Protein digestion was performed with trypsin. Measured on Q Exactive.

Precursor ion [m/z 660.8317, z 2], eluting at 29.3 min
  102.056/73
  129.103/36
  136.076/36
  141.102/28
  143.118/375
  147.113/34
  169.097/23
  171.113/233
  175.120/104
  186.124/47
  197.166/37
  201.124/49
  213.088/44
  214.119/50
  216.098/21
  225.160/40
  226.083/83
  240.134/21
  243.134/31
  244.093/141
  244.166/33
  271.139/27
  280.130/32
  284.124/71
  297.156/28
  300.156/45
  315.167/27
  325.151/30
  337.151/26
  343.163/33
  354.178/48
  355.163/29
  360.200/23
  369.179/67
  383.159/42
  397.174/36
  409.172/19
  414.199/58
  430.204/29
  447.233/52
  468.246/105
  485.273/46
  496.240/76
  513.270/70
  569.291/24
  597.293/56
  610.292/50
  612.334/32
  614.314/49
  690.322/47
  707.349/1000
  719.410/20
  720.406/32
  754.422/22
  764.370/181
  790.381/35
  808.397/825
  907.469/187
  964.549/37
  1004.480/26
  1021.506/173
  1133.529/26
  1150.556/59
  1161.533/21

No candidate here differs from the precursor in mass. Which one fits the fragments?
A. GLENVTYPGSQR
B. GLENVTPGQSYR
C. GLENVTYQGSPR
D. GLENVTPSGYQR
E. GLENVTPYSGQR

It's E: GLENVTPYSGQR. b and y ions matched: 13 for A, 13 for B, 12 for C, 13 for D and 15 for E.

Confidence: 99%
Explained peaks: [(102.056, "imm. E"), (136.076, "imm. Y"), (143.118, "a2"), (171.113, "b2"), (175.120, "y1"), (186.124, "internal-NV-CO"), (201.124, "internal-VT"), (214.119, "internal-NV"), (216.098, "internal-EN-CO"), (226.083, "internal-EN-H2O"), (243.134, "internal-LE"), (244.093, "internal-EN"), (297.156, "internal-NVT-H2O"), (300.156, "b3"), (315.167, "internal-NVT"), (325.151, "internal-ENV-H2O"), (343.163, "internal-ENV"), (354.178, "y6++"), (360.200, "y3"), (397.174, "b4-NH3"), (414.199, "b4"), (430.204, "y4-NH3"), (447.233, "y4"), (485.273, "a5"), (496.240, "b5-NH3"), (513.270, "b5"), (597.293, "b6-NH3"), (610.292, "y5"), (614.314, "b6"), (690.322, "y6-NH3"), (707.349, "y6"), (790.381, "y7-H2O"), (808.397, "y7"), (907.469, "y8"), (1004.480, "y9-NH3"), (1021.506, "y9"), (1133.529, "y10-NH3"), (1150.556, "y10")]